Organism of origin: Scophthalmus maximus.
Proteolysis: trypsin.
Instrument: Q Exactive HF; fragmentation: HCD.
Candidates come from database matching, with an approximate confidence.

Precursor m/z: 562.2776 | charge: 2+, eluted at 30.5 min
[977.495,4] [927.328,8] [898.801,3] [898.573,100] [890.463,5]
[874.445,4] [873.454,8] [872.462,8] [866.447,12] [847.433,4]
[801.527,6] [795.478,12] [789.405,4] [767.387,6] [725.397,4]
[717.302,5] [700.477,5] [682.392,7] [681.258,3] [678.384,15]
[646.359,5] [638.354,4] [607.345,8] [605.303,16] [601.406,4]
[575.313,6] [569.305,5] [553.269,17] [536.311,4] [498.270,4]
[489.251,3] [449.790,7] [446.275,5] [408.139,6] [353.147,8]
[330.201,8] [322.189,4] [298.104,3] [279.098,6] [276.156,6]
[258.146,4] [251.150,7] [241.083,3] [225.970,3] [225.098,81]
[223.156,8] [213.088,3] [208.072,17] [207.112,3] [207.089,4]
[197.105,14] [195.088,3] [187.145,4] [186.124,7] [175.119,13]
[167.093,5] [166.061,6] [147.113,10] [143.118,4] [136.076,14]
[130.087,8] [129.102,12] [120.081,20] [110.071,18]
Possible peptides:
  QEGMAAFIEK (confidence 99%)
Error: +2.4 ppm | Share of listed intensity explained: 21% | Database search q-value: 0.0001 | Protein match: Enoyl CoA hydratase domain containing 2 (ECHDC2, A0A2U9C8V2) | Position in protein: 302-311 | Observed mass: 1122.541 Da | Residues whose order the peaks leave open: Q1-E2, G3-M4, F7-I8
What each peak is: F immonium (120.081); precursor-H2O^2+ (553.269); y6 (678.384); y8 (866.447); y1-H2O (129.102); y1 (147.113); y5 (607.345); y1-NH3 (130.087); y2 (276.156); b7-H2O (717.302); y2-H2O (258.146); y4 (536.311); b3-NH3 (298.104); b2-NH3 (241.083)